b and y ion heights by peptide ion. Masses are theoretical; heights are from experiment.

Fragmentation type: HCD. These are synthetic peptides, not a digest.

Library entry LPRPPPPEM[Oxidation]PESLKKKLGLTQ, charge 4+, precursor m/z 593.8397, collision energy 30
147.076   48 y1
184.126   2 b3²⁺
211.144   9 b2
232.653   94 b4²⁺
248.124   15 y2
281.179   94 b5²⁺
329.705   47 b6²⁺
330.208   17 y6²⁺
367.245   18 b3
378.232   7 b7²⁺
394.255   1 y7²⁺
418.230   2 y4
442.753   24 b8²⁺
447.942   3 y12³⁺
464.298   44 b4
496.953   2 y13³⁺
514.845   1 y9²⁺
516.271   14 b9²⁺
531.314   2 y5
558.361   5 y10²⁺
561.351   5 b5
572.318   6 y15³⁺
604.669   4 y16³⁺
622.882   2 y11²⁺
637.020   3 y17³⁺
658.404   4 b6
659.409   8 y6
669.371   6 y18³⁺
671.409   67 y12²⁺
721.405   14 y19³⁺
729.376   3 b13²⁺
742.761   4 b20³⁺
744.926   36 y13²⁺
753.756   59 y20³⁺
787.504   6 y7
809.448   22 y14²⁺
857.974   100 y15²⁺
884.499   9 b8
906.500   15 y16²⁺
915.599   3 y8
1003.553   3 y18²⁺
1031.534   2 b9
1115.715   3 y10
1341.810   4 y12

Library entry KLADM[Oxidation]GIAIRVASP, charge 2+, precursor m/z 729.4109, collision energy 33
116.071   71 y1
203.103   39 y2
242.186   36 b2
313.223   25 b3
428.250   54 b4
529.309   50 y5
543.310   18 b10²⁺
592.845   21 b11²⁺
628.363   57 b12²⁺
642.393   21 y6
671.879   46 b13²⁺
713.430   100 y7
826.515   21 y8
883.536   86 y9
1030.571   61 y10
1145.598   25 y11
1216.635   57 y12
1329.719   21 y13

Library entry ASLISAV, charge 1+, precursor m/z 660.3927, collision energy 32
118.086   6 y1
159.076   29 b2
189.123   18 y2
272.160   100 b3
276.155   15 y3
385.245   26 b4
389.239   9 y4
472.277   18 b5
543.314   6 b6

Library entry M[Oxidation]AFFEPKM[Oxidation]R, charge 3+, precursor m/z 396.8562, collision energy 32
175.119   18 y1
219.080   9 b2
225.628   2 y3²⁺
274.155   100 y4²⁺
322.154   16 y2
366.148   6 b3
412.210   19 y6²⁺
450.249   19 y3
485.744   8 y7²⁺
521.263   3 y8²⁺
547.302   54 y4
676.345   11 y5
823.413   6 y6

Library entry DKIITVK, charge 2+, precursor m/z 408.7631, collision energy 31
147.113   100 y1
244.129   31 b2
246.181   31 y2
347.229   54 y3
351.250   26 y6²⁺
357.213   18 b3
460.313   54 y4
470.297   5 b4
571.345   6 b5
573.397   100 y5
670.413   9 b6
701.492   8 y6

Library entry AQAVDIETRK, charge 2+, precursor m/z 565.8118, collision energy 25
147.113   4 y1
200.103   76 b2
271.140   57 b3
303.214   3 y2
370.208   15 b4
404.262   11 y3
430.745   6 y7²⁺
466.264   48 y8²⁺
485.235   12 b5
492.759   3 b9²⁺
530.293   18 y9²⁺
533.304   18 y4
598.320   2 b6
646.388   26 y5
727.362   3 b7
761.415   69 y6
860.484   45 y7
931.521   100 y8
984.511   5 b9

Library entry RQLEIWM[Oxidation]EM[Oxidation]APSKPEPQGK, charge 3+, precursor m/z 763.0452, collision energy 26
204.134   33 y2
429.246   67 y4
484.264   50 y9²⁺
519.783   17 y10²⁺
551.771   33 b8²⁺
593.300   33 y11²⁺
625.289   33 b9²⁺
640.378   50 b5
655.341   50 y6
660.807   17 b10²⁺
826.457   33 b6
929.945   33 b15²⁺
967.521   100 y9
973.492   17 b7
1038.558   33 y10
1102.535   17 b8
1320.608   33 b10

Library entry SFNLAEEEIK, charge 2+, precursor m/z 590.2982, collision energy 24
147.113   8 y1
235.108   37 b2
260.197   6 y2
349.151   36 b3
389.239   3 y3
416.227   1 y7²⁺
462.235   15 b4
473.248   10 y8²⁺
518.282   10 y4
533.272   5 b5
546.782   5 y9²⁺
647.325   33 y5
662.314   1 b6
718.362   100 y6
831.446   37 y7
920.400   2 b8
945.489   93 y8
1033.484   1 b9

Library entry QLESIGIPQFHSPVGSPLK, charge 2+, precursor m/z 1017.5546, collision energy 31
147.113   3 y1
242.150   11 b2
357.250   13 y3
371.193   9 b3
444.282   2 y4
458.225   6 b4
501.303   5 y5
571.309   2 b5
628.330   11 b6
647.351   20 y12²⁺
697.424   21 y7
732.404   2 y14²⁺
741.414   4 b7
784.456   14 y8
788.946   1 y15²⁺
832.462   3 y16²⁺
896.983   2 y17²⁺
921.515   9 y9
953.525   1 y18²⁺
1068.584   6 y10
1196.642   2 y11
1293.695   100 y12
1337.685   1 b12
1406.779   4 y13
1463.801   21 y14
1576.885   3 y15
1663.917   3 y16
1792.959   2 y17

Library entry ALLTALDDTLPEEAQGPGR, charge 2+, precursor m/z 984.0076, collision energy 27
175.119   1 y1
185.128   5 b2
298.213   4 b3
329.193   3 y3
386.215   9 y4
399.260   7 b4
470.297   12 b5
514.273   5 y5
583.381   5 b6
585.310   8 y6
698.408   3 b7
714.353   4 y7
813.435   2 b8
843.396   2 y8
891.947   1 y17²⁺
914.483   7 b9
940.448   100 y9
1027.567   2 b10
1053.532   14 y10
1154.580   11 y11
1269.607   13 y12
1384.634   26 y13
1497.718   18 y14
1568.755   8 y15
1669.803   4 y16

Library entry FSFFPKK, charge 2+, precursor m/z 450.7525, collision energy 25
147.113   14 y1
235.108   48 b2
275.208   4 y2
333.702   10 y5²⁺
372.261   56 y3
377.218   14 y6²⁺
382.176   6 b3
519.329   38 y4
529.245   2 b4
666.397   100 y5
753.429   90 y6

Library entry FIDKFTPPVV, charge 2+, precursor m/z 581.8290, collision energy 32
118.086   25 y1
217.155   3 y2
261.160   26 b2
314.207   25 y3
376.187   9 b3
376.703   5 b6²⁺
411.260   100 y4
425.229   49 b7²⁺
473.755   18 b8²⁺
504.282   4 b4
512.308   4 y5
651.350   9 b5
752.398   53 b6
849.451   22 b7
902.498   22 y8
1015.582   3 y9
1045.572   13 b9

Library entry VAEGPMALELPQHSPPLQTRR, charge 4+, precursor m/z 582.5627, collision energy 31
171.113   68 b2
175.119   12 y1
364.540   2 y9³⁺
434.262   15 y7²⁺
439.578   28 y11³⁺
477.272   15 y12³⁺
477.778   16 y8²⁺
520.286   4 y13³⁺
546.307   19 y9²⁺
557.981   20 y14³⁺
581.660   18 y15³⁺
610.336   6 y10²⁺
625.340   7 y16³⁺
656.307   2 b7
657.691   25 y17³⁺
658.863   100 y11²⁺
676.698   9 y18³⁺
715.405   37 y12²⁺
718.377   1 b20³⁺
743.392   2 y20³⁺
769.391   1 b8
779.926   59 y13²⁺
836.468   62 y14²⁺
867.516   3 y7
871.987   59 y15²⁺
937.507   23 y16²⁺
986.033   4 y17²⁺
1014.544   5 y18²⁺

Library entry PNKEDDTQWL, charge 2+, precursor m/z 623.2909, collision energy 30
132.102   29 y1
212.103   16 b2
318.181   59 y2
340.198   18 b3
400.675   5 b7²⁺
464.704   15 b8²⁺
469.241   11 b4
557.744   27 b9²⁺
584.267   13 b5
699.294   20 b6
800.342   17 b7
928.401   100 b8
1034.479   4 y8
1114.480   10 b9
1148.522   7 y9